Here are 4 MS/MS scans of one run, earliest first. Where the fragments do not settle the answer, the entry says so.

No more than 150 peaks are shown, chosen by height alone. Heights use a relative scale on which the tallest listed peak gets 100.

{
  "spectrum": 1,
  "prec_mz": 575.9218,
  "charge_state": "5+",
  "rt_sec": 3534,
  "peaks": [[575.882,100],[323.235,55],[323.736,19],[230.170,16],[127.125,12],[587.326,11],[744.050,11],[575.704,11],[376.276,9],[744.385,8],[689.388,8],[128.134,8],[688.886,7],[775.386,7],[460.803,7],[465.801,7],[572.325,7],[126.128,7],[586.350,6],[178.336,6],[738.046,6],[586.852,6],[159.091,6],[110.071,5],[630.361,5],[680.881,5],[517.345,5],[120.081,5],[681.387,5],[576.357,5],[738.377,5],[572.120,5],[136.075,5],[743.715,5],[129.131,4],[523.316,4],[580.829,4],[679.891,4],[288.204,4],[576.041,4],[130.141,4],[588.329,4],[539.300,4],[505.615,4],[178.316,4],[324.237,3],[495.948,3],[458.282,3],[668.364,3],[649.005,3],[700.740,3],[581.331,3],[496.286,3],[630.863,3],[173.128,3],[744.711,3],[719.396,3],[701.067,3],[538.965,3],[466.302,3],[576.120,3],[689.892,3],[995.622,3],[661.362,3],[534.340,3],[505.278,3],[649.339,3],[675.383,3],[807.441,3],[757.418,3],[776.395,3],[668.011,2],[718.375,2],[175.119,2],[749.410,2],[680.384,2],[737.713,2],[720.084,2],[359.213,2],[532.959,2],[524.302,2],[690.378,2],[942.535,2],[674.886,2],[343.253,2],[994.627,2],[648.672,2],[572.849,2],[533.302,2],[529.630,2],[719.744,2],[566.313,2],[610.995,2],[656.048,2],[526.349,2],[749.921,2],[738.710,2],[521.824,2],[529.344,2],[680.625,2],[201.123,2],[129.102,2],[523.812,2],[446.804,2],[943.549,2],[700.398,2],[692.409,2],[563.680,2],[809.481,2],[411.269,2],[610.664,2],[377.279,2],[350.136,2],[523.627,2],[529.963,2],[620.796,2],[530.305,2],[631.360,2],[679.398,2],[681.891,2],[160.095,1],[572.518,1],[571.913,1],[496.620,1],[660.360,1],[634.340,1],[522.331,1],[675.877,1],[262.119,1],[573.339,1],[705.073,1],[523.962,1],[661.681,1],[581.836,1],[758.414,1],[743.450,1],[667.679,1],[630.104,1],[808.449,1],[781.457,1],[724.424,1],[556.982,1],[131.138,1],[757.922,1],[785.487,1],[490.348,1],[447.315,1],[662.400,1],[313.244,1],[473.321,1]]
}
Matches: {"[+229.1629]-EVEMGPFK[+229.1629]HTVDDGLDIRK[+229.1629] via the M+2 peak": "99%"}
Matched intensity: 50% | Bond coverage: 14 of 18 | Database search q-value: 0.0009
Peak assignments: 376.28 [y1]; 323.24 [y3^2]; 465.80 [y6^2]; 523.32 [y7^2]; 580.83 [y8^2]; 630.36 [y9^2]; 680.88 [y10^2]; 749.41 [y11^2]; 700.40 [y14^3]; 359.21 [b1]; 458.28 [b2]; 587.33 [b3]; 718.38 [b4]; 775.39 [b5]; 688.89 [b8^2]; 757.42 [b9^2]; 505.28 [b9^3]; 538.97 [b10^3]; 648.67 [b13^3]; 667.68 [b14^3]; 743.72 [b16^3]; 679.89 [b8-H2O^2]; 571.91 [p-H2O^5]; 572.12 [p-NH3^5]; 173.13 [int. TV-CO]; 201.12 [int. TV]; 110.07 [imm H]; 120.08 [imm F]; 230.17 [tag ion]; 126.13 [reporter]; 127.13 [reporter]; 128.13 [reporter]; 129.13 [reporter]; 130.14 [reporter]; 131.14 [reporter]; 323.74 [y3^2 13C]; 324.24 [y3^2 13C2]; 377.28 [y1 13C]; 466.30 [y6^2 13C]; 505.62 [b9^3 13C]; 539.30 [b10^3 13C]; 572.33 [p-NH3^5 13C]; 581.33 [y8^2 13C]; 581.84 [y8^2 13C2]; 588.33 [b3 13C]; 630.86 [y9^2 13C]; 631.36 [y9^2 13C2]; 649.01 [b13^3 13C]; 649.34 [b13^3 13C2]; 668.01 [b14^3 13C]; 681.39 [y10^2 13C]; 681.89 [y10^2 13C2]; 689.39 [b8^2 13C]; 689.89 [b8^2 13C2]; 744.05 [b16^3 13C]; 744.39 [b16^3 13C2]; 757.92 [b9^2 13C]; 776.40 [b5 13C]

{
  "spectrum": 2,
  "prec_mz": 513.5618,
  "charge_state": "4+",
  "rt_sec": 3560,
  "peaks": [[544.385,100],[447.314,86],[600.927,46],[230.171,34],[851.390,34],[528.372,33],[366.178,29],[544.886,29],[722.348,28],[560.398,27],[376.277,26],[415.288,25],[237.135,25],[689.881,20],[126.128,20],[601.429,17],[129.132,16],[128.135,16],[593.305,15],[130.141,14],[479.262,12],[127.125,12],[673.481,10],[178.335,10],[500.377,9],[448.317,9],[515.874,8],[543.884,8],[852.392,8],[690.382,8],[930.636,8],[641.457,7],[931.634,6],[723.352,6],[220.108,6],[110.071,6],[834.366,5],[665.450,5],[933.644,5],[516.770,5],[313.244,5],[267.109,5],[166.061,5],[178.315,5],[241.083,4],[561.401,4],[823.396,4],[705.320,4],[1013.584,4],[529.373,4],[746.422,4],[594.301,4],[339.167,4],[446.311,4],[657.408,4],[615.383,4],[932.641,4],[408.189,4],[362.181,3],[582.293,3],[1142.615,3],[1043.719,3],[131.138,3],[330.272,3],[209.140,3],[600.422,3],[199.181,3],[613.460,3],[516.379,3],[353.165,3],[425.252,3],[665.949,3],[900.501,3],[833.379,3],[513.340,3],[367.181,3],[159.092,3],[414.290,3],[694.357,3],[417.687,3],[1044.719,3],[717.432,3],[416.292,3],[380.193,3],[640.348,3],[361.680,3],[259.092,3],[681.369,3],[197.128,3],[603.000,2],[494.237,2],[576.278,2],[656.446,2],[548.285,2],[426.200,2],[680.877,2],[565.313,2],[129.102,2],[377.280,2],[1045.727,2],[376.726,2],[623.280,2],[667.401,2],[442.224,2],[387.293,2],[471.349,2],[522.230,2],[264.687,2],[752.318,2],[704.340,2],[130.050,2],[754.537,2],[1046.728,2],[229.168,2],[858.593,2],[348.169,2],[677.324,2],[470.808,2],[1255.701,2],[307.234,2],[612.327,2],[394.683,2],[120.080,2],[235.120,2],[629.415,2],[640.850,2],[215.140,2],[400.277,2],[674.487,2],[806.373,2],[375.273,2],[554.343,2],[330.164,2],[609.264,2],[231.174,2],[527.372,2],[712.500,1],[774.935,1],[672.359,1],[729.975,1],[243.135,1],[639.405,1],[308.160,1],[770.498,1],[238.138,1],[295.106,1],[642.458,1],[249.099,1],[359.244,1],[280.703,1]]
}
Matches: {"VHELNEEIGK[+229.1629]LLAK[+229.1629]": "99%"}
Matched intensity: 79% | Bond coverage: 12 of 13 | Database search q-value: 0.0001
Peak assignments: 376.28 [y1]; 447.31 [y2]; 560.40 [y3]; 280.70 [y3^2]; 673.48 [y4]; 515.87 [y5^2]; 544.39 [y6^2]; 600.93 [y7^2]; 665.45 [y8^2]; 729.98 [y9^2]; 237.14 [b2]; 366.18 [b3]; 479.26 [b4]; 593.31 [b5]; 722.35 [b6]; 361.68 [b6^2]; 851.39 [b7]; 426.20 [b7^2]; 689.88 [b10^2]; 746.42 [b11^2]; 348.17 [b3-H2O]; 576.28 [b5-NH3]; 704.34 [b6-H2O]; 705.32 [b6-NH3]; 353.17 [b6-NH3^2]; 833.38 [b7-H2O]; 834.37 [b7-NH3]; 417.69 [b7-NH3^2]; 680.88 [b10-H2O^2]; 681.37 [b10-NH3^2]; 209.14 [a2]; 565.31 [a5]; 694.36 [a6]; 823.40 [a7]; 215.14 [int. EL-CO]; 241.08 [int. EE-H2O]; 243.14 [int. EL]; 249.10 [int. HE-H2O]; 259.09 [int. EE]; 267.11 [int. HE]; 362.18 [int. HEL-H2O]; 380.19 [int. HEL]; 387.29 [int. GK[+229.1629]-CO]; 415.29 [int. GK[+229.1629]]; 471.35 [int. K[+229.1629]L]; 494.24 [int. HELN]; 528.37 [int. IGK[+229.1629]]; 641.46 [int. IGK[+229.1629]L]; 110.07 [imm H]; 230.17 [tag ion]; 126.13 [reporter]; 127.13 [reporter]; 128.14 [reporter]; 129.13 [reporter]; 130.14 [reporter]; 131.14 [reporter]; 231.17 [tag ion 13C]; 238.14 [b2 13C]; 367.18 [b3 13C]; 377.28 [y1 13C]; 416.29 [int. GK[+229.1629] 13C]; 448.32 [y2 13C]; 516.38 [y5^2 13C]; 529.37 [int. IGK[+229.1629] 13C]; 544.89 [y6^2 13C]; 561.40 [y3 13C]; 601.43 [y7^2 13C]; 642.46 [int. IGK[+229.1629]L 13C]; 665.95 [y8^2 13C]; 674.49 [y4 13C]; 690.38 [b10^2 13C]; 723.35 [b6 13C]; 852.39 [b7 13C]

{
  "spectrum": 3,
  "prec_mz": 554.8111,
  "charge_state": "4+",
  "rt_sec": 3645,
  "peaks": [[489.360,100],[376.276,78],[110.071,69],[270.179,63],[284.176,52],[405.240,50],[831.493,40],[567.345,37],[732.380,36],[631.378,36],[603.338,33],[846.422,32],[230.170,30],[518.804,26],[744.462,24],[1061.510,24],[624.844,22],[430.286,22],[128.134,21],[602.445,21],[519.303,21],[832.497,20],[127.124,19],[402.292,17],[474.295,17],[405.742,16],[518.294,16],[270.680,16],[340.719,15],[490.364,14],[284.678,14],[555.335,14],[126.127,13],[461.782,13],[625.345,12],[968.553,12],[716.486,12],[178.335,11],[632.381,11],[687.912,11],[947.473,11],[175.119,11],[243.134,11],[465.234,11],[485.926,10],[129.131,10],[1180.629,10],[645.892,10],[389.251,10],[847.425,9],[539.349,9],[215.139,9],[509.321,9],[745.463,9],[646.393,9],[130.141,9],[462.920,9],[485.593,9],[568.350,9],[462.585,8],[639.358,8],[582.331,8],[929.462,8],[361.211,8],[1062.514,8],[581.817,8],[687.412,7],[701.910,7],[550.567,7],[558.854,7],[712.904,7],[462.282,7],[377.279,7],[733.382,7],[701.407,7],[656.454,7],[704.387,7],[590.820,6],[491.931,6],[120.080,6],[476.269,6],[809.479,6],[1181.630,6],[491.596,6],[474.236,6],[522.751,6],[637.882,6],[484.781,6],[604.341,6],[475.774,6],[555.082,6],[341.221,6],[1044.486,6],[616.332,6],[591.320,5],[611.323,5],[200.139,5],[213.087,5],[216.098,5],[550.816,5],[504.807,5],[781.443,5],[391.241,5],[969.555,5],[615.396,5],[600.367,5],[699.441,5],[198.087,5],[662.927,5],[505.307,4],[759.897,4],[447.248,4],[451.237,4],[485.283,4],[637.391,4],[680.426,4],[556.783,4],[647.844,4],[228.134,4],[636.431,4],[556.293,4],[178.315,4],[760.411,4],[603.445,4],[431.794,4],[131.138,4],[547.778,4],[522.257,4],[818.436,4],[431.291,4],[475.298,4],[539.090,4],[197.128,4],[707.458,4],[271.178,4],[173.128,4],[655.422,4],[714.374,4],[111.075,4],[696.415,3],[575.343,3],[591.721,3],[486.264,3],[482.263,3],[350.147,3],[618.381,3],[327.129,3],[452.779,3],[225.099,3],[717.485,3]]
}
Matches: {"[+229.1629]-K[+72.0211]HLEINPDHSIIETLR": "75%"}
Peak assignments: 175.12 [y1]; 389.25 [y3]; 518.29 [y4]; 631.38 [y5]; 744.46 [y6]; 831.49 [y7]; 968.55 [y8]; 484.78 [y8^2]; 1180.63 [y10]; 590.82 [y10^2]; 647.84 [y11^2]; 704.39 [y12^2]; 430.29 [b1]; 567.35 [b2]; 284.18 [b2^2]; 680.43 [b3]; 340.72 [b3^2]; 809.48 [b4]; 405.24 [b4^2]; 461.78 [b5^2]; 518.80 [b6^2]; 624.84 [b8^2]; 462.59 [b9^3]; 491.60 [b10^3]; 271.18 [y2-NH3]; 475.77 [y8-H2O^2]; 476.27 [y8-NH3^2]; 581.82 [y10-H2O^2]; 759.90 [y13-H2O^2]; 452.78 [b5-H2O^2]; 616.33 [b8-NH3^2]; 402.29 [a1]; 539.35 [a2]; 197.13 [int. TL-H2O]; 200.14 [int. IN-CO]; 213.09 [int. PD]; 215.14 [int. TL]; 225.10 [int. HS]; 228.13 [int. IN]; 243.13 [int. LE]; 327.13 [int. NPD]; 350.15 [int. PDH]; 110.07 [imm H]; 230.17 [tag ion]; 126.13 [reporter]; 127.12 [reporter]; 128.13 [reporter]; 129.13 [reporter]; 130.14 [reporter]; 131.14 [reporter]; 111.08 [imm H 13C]; 284.68 [b2^2 13C]; 341.22 [b3^2 13C]; 405.74 [b4^2 13C]; 431.29 [b1 13C]; 462.28 [b5^2 13C]; 462.92 [b9^3 13C]; 485.28 [y8^2 13C]; 491.93 [b10^3 13C]; 519.30 [b6^2 13C]; 568.35 [b2 13C]; 591.32 [y10^2 13C]; 625.35 [b8^2 13C]; 632.38 [y5 13C]; 745.46 [y6 13C]; 832.50 [y7 13C]; 969.56 [y8 13C]; 1181.63 [y10 13C]

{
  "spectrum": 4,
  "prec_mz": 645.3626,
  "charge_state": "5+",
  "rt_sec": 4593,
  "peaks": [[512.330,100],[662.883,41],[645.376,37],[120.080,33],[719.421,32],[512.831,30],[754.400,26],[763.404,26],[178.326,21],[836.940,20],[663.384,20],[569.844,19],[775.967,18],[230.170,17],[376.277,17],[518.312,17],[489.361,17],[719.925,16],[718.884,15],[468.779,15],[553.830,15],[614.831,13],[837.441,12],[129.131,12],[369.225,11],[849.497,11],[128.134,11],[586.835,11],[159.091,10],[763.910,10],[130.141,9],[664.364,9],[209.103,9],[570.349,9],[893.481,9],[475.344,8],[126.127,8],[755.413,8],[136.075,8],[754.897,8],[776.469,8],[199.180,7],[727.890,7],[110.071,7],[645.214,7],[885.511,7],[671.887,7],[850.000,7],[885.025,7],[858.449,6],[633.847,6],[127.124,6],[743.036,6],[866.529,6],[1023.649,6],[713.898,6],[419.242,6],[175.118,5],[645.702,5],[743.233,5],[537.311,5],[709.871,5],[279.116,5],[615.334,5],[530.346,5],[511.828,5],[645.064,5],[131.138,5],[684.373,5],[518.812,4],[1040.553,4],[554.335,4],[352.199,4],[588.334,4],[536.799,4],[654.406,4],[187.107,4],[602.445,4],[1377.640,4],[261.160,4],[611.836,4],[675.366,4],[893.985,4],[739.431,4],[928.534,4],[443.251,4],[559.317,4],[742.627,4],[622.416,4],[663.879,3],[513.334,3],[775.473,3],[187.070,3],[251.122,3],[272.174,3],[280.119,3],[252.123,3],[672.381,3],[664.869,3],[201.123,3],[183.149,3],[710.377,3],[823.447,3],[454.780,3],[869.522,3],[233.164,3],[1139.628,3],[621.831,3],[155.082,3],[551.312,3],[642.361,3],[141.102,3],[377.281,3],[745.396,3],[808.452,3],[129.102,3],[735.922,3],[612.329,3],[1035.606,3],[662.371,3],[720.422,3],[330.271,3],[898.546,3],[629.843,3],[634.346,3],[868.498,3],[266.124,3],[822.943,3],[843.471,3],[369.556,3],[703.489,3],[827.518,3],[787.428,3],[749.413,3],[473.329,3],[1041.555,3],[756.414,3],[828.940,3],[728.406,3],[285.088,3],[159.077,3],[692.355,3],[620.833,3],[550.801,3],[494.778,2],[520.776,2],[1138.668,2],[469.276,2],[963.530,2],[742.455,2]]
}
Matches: {"AHGVDK[+229.1629]VVAC[+57.0215]TSAFLLWDPTK[+229.1629]VPPR": "99%"}
Matched intensity: 62% | Bond coverage: 18 of 24 | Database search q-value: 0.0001
Peak assignments: 175.12 [y1]; 272.17 [y2]; 369.23 [y3]; 1023.65 [y7]; 512.33 [y7^2]; 1138.67 [y8]; 569.84 [y8^2]; 662.88 [y9^2]; 719.42 [y10^2]; 775.97 [y11^2]; 849.50 [y12^2]; 885.03 [y13^2]; 928.53 [y14^2]; 209.10 [b2]; 266.12 [b3]; 419.24 [b6^2]; 468.78 [b7^2]; 1035.61 [b8]; 518.31 [b8^2]; 553.83 [b9^2]; 633.85 [b10^2]; 684.37 [b11^2]; 727.89 [b12^2]; 763.40 [b13^2]; 836.94 [b14^2]; 893.48 [b15^2]; 352.20 [y3-NH3]; 675.37 [b11-H2O^2]; 718.88 [b12-H2O^2]; 754.40 [b13-H2O^2]; 159.08 [int. SA]; 233.16 [int. FL-CO]; 261.16 [int. FL]; 110.07 [imm H]; 120.08 [imm F]; 159.09 [imm W]; 230.17 [tag ion]; 126.13 [reporter]; 127.12 [reporter]; 128.13 [reporter]; 129.13 [reporter]; 130.14 [reporter]; 131.14 [reporter]; 469.28 [b7^2 13C]; 512.83 [y7^2 13C]; 513.33 [y7^2 13C2]; 518.81 [b8^2 13C]; 554.34 [b9^2 13C]; 570.35 [y8^2 13C]; 634.35 [b10^2 13C]; 663.38 [y9^2 13C]; 719.93 [y10^2 13C]; 720.42 [y10^2 13C2]; 754.90 [b13-H2O^2 13C]; 763.91 [b13^2 13C]; 776.47 [y11^2 13C]; 837.44 [b14^2 13C]; 850.00 [y12^2 13C]; 893.99 [b15^2 13C]

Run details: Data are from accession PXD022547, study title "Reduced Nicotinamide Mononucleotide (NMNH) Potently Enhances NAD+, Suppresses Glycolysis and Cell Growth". Biological source: Homo sapiens. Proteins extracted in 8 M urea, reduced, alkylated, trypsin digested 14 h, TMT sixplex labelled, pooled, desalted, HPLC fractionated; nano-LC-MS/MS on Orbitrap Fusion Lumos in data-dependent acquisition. Recorded for this sample: material: cultured cells. The peptides result from digestion with trypsin. The spectra come from Orbitrap Fusion Lumos, and fragmentation was by HCD.